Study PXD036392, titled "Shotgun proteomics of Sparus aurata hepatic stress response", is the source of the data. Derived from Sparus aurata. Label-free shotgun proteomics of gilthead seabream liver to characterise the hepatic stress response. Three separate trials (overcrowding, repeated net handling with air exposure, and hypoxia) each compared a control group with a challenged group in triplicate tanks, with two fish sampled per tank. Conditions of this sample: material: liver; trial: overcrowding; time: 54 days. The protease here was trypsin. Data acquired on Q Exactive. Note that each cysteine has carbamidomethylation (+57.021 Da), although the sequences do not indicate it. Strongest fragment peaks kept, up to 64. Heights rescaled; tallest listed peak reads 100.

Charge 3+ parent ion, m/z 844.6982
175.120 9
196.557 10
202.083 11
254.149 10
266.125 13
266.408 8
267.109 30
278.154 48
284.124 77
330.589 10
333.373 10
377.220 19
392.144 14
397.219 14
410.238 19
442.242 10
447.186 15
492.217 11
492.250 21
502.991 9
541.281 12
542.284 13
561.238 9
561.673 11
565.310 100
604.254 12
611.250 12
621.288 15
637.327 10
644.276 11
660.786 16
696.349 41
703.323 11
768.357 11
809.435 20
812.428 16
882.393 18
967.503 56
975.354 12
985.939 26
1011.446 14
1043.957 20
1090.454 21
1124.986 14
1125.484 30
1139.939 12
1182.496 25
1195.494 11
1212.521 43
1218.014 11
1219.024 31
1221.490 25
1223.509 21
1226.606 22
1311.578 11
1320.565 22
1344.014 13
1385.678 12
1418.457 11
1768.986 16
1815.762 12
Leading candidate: PADYN[+0.9840]GRWEMVSNENFEDVMK, high, 98%
Elemental formula: C109H158N28O38S2
Theoretical neutral mass: 2531.0733 Da
Error: -0.2 ppm
Explained intensity: 45%
Bonds covered: 16 of 20
Organism: Sparus aurata
Measured neutral mass: 2531.073 Da
Fragment annotation:
mz,ion
202.08,internal-SN
278.15,y2
284.12,b3
377.22,y3
392.14,internal-FED
447.19,b4
492.22,internal-YN[+0.9840]GR
492.25,y4
611.25,b10++
621.29,y5
660.79,b11++
768.36,y6
882.39,y7
985.94,y16++
1011.45,y8
1090.45,b9
1124.99,y18++
1125.48,y9
1182.50,y19++
1195.49,y10-NH3
1212.52,y10
1218.01,y20++
1221.49,b10
1311.58,y11
1320.57,b11